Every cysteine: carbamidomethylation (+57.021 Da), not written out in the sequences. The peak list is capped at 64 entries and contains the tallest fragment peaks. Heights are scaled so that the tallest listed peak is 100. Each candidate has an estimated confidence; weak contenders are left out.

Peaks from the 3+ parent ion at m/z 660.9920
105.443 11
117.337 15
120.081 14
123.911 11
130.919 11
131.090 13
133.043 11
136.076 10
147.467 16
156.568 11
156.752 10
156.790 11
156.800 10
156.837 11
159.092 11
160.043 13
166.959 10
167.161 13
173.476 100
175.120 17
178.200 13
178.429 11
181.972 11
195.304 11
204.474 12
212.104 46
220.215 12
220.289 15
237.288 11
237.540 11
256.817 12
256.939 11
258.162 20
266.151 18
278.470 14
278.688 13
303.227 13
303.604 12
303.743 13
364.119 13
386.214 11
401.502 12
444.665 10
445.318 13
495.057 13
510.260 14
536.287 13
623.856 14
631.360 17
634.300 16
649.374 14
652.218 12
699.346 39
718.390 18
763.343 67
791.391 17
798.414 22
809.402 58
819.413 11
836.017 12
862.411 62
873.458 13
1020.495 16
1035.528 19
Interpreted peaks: y1 = 175.12, y3 = 386.21, y5 = 634.30, y6 = 763.34, y7 = 862.41, b5 = 536.29, b6 = 649.37, b7 = 809.40, b9 = 1020.50, y6-CH4SO = 699.35, y7-CH4SO = 798.41, b6-H2O = 631.36, b7-H2O = 791.39, Imm-C(cam) = 133.04
First choice: EVVHALCPNVVEM[Oxidation]TPNR (0.99)
Chemical formula: C83H137N25O27S2
Matched intensity: 34%
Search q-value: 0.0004
Organism: Nitratidesulfovibrio vulgaris
Neutral mass: 1979.954 Da

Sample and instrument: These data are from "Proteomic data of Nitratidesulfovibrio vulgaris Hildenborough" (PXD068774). Sampled organism(s): Nitratidesulfovibrio vulgaris str. Hildenborough. Cell pellets freeze-thaw lysed, deoxycholate, DTT/IAA, in-solution trypsin digestion, BSA spike, C18 ziptip desalting; nanoLC C18 120-min gradient, Orbitrap Fusion positive mode, CID MS2 in ion trap, label-free. Sample details: strain: Hildenborough DSM 644; material: whole cell pellet; treatment: no sulfamethoxazole; dose: 0 µM; medium: hydrogen, acetate, sulfate; time: day 31, late stationary phase; extract: tryptic digest of crude extract. The peptides come from proteins digested with trypsin. Instrument = Orbitrap Fusion; fragmentation = HCD.